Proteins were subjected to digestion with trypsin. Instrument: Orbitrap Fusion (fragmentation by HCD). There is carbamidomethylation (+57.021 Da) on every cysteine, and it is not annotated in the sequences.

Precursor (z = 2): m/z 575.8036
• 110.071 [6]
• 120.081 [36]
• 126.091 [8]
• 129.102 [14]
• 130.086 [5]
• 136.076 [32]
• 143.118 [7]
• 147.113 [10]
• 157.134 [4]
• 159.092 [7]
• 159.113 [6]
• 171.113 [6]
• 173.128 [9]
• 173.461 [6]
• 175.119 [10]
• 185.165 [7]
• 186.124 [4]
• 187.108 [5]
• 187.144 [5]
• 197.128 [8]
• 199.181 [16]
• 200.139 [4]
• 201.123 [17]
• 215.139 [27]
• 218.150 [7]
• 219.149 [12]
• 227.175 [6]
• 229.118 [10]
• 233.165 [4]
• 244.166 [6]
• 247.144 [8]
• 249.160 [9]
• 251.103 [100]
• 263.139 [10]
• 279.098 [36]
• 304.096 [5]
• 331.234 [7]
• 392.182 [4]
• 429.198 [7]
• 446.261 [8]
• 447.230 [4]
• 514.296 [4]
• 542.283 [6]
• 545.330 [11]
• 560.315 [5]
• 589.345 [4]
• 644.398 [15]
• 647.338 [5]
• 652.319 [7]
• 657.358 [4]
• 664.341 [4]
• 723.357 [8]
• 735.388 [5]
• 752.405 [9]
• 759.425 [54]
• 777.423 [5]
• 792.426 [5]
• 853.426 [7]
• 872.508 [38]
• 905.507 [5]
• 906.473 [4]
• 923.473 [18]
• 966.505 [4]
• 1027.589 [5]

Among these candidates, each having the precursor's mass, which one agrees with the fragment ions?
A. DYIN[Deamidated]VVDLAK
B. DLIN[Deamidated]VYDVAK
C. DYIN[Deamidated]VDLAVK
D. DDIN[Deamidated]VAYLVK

The peptide is DYIN[Deamidated]VVDLAK (A).

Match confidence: confident
Fragment assignments:
mz,ion
129.102,y1-H2O
130.086,y1-NH3
136.076,imm Y
147.113,y1
200.139,y2-H2O
201.123,y2-NH3
218.150,y2
229.118,int(IN[Deamidated])
251.103,a2
279.098,b2
331.234,y3
392.182,b3
429.198,int(N[Deamidated]VVD)
446.261,y4
545.330,y5
644.398,y6
759.425,y7
872.508,y8